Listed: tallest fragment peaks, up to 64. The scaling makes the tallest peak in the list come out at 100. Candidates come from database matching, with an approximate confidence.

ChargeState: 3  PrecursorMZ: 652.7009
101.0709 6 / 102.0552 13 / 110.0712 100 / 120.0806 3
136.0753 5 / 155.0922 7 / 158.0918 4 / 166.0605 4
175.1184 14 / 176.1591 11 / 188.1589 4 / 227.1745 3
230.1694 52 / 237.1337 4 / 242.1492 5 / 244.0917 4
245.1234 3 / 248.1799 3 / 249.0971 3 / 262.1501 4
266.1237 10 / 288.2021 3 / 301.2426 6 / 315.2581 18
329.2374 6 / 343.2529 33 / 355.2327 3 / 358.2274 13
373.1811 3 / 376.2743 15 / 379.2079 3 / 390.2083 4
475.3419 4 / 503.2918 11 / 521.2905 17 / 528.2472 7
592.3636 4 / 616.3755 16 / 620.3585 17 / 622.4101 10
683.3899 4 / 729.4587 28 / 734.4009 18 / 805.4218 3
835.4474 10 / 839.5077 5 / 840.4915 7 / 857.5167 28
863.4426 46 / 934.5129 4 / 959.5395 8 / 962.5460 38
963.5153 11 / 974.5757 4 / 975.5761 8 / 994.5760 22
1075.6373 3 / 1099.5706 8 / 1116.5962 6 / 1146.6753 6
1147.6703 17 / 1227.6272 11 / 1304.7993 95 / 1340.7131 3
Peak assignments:
* 175.12 = y1
* 262.15 = y2
* 390.21 = y3
* 503.29 = y4
* 616.38 = y5
* 729.46 = y6
* 857.52 = y7
* 994.58 = y8
* 358.23 = b1
* 521.29 = b2
* 620.36 = b3
* 734.40 = b4
* 863.44 = b5
* 1099.57 = b7
* 1227.63 = b8
* 1340.71 = b9
* 158.09 = y1-NH3
* 245.12 = y2-NH3
* 373.18 = y3-NH3
* 839.51 = y7-H2O
* 840.49 = y7-NH3
* 1075.64 = y9-H2O
* 592.36 = a3
* 835.45 = a5
* 227.17 = LI internal
* 237.13 = VH internal
* 242.15 = QL internal
* 244.09 = NE internal
* 266.12 = HQ internal
* 355.23 = QLI internal
* 379.21 = HQL internal
* 101.07 = Q immonium
* 102.06 = E immonium
* 110.07 = H immonium
* 136.08 = Y immonium
* 230.17 = intact tag
Rank 1: [TMT6plex]-QYVNEVHQLILQSR
Assignment confidence: secure, 99%
Mods: a TMT 6/10/11-plex tag on the N-terminus; Formula: C84[13C]4H143N24[15N]O25; Calculated monoisotopic mass: 1955.0791 Da; Explained intensity: 60%; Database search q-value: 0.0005; Protein match: Exosome complex component 10 (NEMVEDRAFT_v1g129645, A7SSB3); Taxon: Nematostella vectensis; Neutral mass: 1955.081 Da; Order not shown by the fragments: none

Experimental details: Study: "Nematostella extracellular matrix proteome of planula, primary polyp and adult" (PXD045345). Material from Nematostella vectensis was analysed. Digested with trypsin. The mass spectrometer used for acquisition was Q Exactive.